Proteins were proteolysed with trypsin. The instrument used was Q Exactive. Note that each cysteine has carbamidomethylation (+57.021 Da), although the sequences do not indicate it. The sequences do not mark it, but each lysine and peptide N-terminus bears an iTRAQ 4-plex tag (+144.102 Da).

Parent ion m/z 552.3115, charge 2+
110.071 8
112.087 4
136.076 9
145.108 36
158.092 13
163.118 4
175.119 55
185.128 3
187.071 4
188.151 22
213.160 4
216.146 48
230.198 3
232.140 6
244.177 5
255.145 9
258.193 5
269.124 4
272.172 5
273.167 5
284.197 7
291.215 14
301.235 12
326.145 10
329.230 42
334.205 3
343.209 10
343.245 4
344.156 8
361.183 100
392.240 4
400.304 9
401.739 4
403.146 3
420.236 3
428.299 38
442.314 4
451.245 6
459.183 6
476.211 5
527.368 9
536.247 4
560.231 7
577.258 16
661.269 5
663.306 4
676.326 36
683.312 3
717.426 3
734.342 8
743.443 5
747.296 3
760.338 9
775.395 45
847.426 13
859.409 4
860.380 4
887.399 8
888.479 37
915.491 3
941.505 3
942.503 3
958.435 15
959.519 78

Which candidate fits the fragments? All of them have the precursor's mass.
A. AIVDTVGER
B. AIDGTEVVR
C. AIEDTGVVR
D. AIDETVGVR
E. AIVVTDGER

AIVVTDGER, option E.

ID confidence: secure
Assignments: 175.12 is y(1); 361.18 is y(3); 476.21 is y(4); 577.26 is y(5); 676.33 is y(6); 775.40 is y(7); 888.48 is y(8); 216.15 is b(1); 329.23 is b(2); 428.30 is b(3); 527.37 is b(4); 743.44 is b(6); 158.09 is y(1)-NH3; 344.16 is y(3)-NH3; 459.18 is y(4)-NH3; 560.23 is y(5)-NH3; 188.15 is a(1); 301.24 is a(2); 400.30 is a(3); 187.07 is GE internal; 213.16 is IV internal; 403.15 is TDGE internal; 112.09 is Imm-R-NH3; 145.11 is tag ion